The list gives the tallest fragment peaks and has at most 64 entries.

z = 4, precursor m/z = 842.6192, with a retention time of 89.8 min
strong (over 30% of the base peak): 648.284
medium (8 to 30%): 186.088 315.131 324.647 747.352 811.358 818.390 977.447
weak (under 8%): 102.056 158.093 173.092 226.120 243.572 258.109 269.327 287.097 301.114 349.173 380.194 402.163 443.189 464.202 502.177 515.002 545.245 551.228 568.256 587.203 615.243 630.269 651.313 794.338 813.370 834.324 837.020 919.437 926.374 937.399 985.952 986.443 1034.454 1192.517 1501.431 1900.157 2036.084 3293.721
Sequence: NAEQN(+0.98)GPVDGQGDNPGPQAAEQGTDTAVPSDSDK - 98%
Chemical formula: C134H207N41O61
Backbone bonds with an ion: 16 of 33
Peak assignments: 102.056 [immonium E]; 158.093 [a2]; 173.092 [int TA]; 186.088 [b2]; 226.120 [int PQ]; 258.109 [int EQ]; 287.097 [int GDN]; 301.114 [int QN(+0.98)G]; 315.131 [b3]; 324.647 [y6^2]; 349.173 [y3]; 380.194 [int PGPQ]; 402.163 [int QGTD]; 443.189 [b4]; 464.202 [y4]; 502.177 [int PSDSD]; 551.228 [y5]; 568.256 [y11^2]; 615.243 [b6]; 630.269 [y6-18]; 648.284 [y6]; 747.352 [y7]; 794.338 [b8-17]; 811.358 [b8]; 818.390 [y8]; 919.437 [y9]; 926.374 [b9]; 977.447 [y20-17^2]; 985.952 [y20^2]; 1034.454 [y10]

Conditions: The sample under study is from Homo sapiens. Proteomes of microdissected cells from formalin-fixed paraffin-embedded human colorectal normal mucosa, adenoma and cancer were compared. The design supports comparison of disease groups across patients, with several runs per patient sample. Conditions of this sample: material: colorectal tissue, microdissected cells (FFPE); clinical group: adenoma. The protease here was trypsin. For these spectra the fragmentation method was HCD.